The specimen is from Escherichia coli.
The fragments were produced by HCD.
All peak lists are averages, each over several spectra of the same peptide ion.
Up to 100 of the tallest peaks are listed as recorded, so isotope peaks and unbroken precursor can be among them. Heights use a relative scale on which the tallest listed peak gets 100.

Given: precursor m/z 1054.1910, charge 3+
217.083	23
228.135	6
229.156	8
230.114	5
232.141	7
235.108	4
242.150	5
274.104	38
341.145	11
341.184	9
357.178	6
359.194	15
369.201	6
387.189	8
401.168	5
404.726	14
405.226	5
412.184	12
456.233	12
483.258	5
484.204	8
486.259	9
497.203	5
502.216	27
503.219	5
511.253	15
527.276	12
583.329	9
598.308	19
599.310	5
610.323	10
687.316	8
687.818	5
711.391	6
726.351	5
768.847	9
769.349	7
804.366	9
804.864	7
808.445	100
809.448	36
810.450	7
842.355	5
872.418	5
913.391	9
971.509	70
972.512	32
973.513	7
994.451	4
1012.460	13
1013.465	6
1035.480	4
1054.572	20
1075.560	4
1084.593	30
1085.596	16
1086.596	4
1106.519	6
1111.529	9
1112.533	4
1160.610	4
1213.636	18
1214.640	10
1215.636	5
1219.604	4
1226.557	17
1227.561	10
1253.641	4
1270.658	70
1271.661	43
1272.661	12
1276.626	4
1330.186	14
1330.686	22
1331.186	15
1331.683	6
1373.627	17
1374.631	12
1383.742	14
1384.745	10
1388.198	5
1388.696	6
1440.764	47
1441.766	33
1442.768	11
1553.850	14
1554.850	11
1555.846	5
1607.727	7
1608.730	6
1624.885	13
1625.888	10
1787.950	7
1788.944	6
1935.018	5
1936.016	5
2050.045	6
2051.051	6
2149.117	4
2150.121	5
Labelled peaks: 232.14 y2, 369.20 y3, 456.23 y4, 527.28 y5, 598.31 y6, 711.39 y7, 808.45 y8, 404.73 y8(2+), 971.51 y9, 486.26 y9(2+), 1084.59 y10, 1213.64 y11, 1270.66 y12, 1383.74 y13, 1440.76 y14, 1553.85 y15, 1624.89 y16, 1787.95 y17, 1935.02 y18, 2050.05 y19, 2149.12 y20, 1330.19 y25(2+), 217.08 b2, 274.10 b3, 387.19 b4, 502.22 b5, 842.36 b8, 913.39 b9, 1012.46 b10, 1111.53 b11, 1226.56 b12, 1373.63 b13, 1607.73 b15, 1253.64 y12-NH3, 484.20 b5-H2O, 994.45 b10-H2O, 359.19 a4, 228.14 internal GLG, 230.11 internal AAS, 235.11 internal YA, 242.15 internal ALG, 341.15 internal PDQ, 357.18 internal GLGE, 401.17 internal DGLD, 412.18 internal PDQA, 497.20 internal DFYA, 511.25 internal PDQAV, 610.32 internal PDQAVV, 405.23 y8(2+) M+1, 503.22 b5 M+1, 599.31 y6 M+1, 809.45 y8 M+1, 810.45 y8 M+2, 972.51 y9 M+1, 973.51 y9 M+2, 1013.47 b10 M+1, 1085.60 y10 M+1, 1086.60 y10 M+2, 1112.53 b11 M+1, 1214.64 y11 M+1, 1215.64 y11 M+2, 1227.56 b12 M+1, 1271.66 y12 M+1, 1272.66 y12 M+2, 1330.69 y25(2+) M+1, 1331.19 y25(2+) M+2, 1331.68 y25(2+) M+3, 1374.63 b13 M+1, 1384.75 y13 M+1, 1441.77 y14 M+1, 1442.77 y14 M+2, 1554.85 y15 M+1, 1555.85 y15 M+2, 1608.73 b15 M+1, 1625.89 y16 M+1, 1788.94 y17 M+1, 1936.02 y18 M+1, 2051.05 y19 M+1, 2150.12 y20 M+1
Peptide: TDGLDPDQAVVDFYALGLGEIYPIAASHGR
Estimated confidence: high
Calculated mass: 3159.5513 Da